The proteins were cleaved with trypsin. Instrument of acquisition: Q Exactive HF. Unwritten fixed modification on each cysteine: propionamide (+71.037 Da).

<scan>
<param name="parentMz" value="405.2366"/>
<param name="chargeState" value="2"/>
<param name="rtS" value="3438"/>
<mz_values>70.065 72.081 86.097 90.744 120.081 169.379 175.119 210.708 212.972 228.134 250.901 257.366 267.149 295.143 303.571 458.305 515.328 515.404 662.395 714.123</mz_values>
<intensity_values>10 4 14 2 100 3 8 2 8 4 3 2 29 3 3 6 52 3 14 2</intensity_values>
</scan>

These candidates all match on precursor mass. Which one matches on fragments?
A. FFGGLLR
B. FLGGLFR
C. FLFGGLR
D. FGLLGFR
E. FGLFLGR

A = FFGGLLR. The b and y ion matches total 5 for A, 2 for B, 2 for C, 2 for D and 2 for E.

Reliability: confident
Peak annotations: L/I immonium = 86.10; F immonium = 120.08; y1 = 175.12; int(GGL) = 228.13; a2 = 267.15; b2 = 295.14; y4 = 458.31; y5 = 515.33; y6 = 662.40